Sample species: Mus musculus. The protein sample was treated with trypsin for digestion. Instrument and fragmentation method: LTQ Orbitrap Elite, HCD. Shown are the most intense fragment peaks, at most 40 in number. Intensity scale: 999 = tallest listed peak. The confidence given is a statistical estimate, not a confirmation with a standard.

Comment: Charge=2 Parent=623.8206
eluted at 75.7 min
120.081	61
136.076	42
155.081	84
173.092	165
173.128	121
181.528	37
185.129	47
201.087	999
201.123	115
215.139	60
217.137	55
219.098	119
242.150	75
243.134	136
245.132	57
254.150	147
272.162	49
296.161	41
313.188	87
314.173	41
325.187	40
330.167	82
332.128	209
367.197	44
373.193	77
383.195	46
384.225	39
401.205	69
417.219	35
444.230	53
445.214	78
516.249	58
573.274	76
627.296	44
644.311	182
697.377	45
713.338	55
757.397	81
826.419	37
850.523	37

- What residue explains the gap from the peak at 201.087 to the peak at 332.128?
  That is a gap of 131.041, so it matches methionine (M) (residue mass 131.040).

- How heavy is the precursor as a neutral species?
  1245.627 Da. Working: subtract the proton mass 1.00728 from the m/z, then multiply by 2.

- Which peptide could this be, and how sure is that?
  AEMLQALASLEA
Posterior probability: 0.99

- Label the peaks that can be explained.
  219.098 = y2 | 201.087 = b2 | 332.128 = b3 | 445.214 = b4 | 573.274 = b5 | 644.311 = b6 | 757.397 = b7 | 314.173 = y3-H2O | 401.205 = y4-H2O | 173.092 = a2 | 417.219 = a4 | 173.128 = int SL-CO | 185.129 = int AL | 201.123 = int SL | 215.139 = int LE-CO | 217.137 = int ML-CO | 242.150 = int LQ | 243.134 = int LE | 245.132 = int ML | 254.150 = int LAS-H2O | 272.162 = int LAS | 313.188 = int LQA | 330.167 = int SLE | 373.193 = int MLQ | 384.225 = int QALA | 444.230 = int MLQA

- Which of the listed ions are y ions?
  y2.

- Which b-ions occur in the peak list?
  b2, b3, b4, b5, b6 and b7.

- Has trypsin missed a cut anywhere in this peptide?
  Missed cleavages: none.